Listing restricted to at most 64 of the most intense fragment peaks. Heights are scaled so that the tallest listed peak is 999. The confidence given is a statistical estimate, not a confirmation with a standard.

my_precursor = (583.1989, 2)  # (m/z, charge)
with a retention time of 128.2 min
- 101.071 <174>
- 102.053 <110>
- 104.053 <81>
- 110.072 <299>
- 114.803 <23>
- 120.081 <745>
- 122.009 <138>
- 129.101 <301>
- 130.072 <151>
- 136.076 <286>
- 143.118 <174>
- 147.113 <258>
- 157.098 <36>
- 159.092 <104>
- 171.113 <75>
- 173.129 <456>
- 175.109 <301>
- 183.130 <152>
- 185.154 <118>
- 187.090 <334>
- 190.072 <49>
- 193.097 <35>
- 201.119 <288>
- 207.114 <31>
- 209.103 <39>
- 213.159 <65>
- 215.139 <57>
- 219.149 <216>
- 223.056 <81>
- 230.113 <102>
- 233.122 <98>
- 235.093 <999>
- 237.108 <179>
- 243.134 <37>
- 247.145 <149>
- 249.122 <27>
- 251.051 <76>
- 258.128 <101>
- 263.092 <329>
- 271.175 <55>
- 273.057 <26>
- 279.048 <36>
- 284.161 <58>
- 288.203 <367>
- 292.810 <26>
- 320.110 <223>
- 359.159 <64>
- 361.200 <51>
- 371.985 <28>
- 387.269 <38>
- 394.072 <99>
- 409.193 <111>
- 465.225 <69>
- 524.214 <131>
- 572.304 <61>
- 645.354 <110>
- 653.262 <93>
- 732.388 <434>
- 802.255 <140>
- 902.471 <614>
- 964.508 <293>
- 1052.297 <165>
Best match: LC[Methylthio]TC[Methylthio]EDC[Methylthio]LK (prob. 0.99)
Chemical formula: C43H76N10O15S6
Calculated monoisotopic mass: 1164.3816 Da
Intensity explained: 26%
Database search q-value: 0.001
Protein: Putative E3 ubiquitin-protein ligase UBR7 (UBR7, Q5ZMN4)
Protein positions: 306-314
Organism: Gallus gallus
Order taken from the database: C7-L8
What each peak is:
147.113: y1
409.193: y3
524.214: y4
653.262: y5
802.255: y6
1052.297: y8
263.092: b2
129.101: y1-H2O
235.093: a2
394.072: internal C[Methylthio]ED
102.053: E immonium

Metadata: Source species: Gallus gallus. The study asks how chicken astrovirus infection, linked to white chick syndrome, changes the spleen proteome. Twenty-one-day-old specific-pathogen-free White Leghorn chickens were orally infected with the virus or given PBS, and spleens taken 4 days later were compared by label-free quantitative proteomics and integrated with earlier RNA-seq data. Recorded for this sample: strain: specific-pathogen-free White Leghorn; material: spleen; time: 4 days post-infection. Proteolysis was carried out with trypsin. The instrument in this experiment was Q Exactive.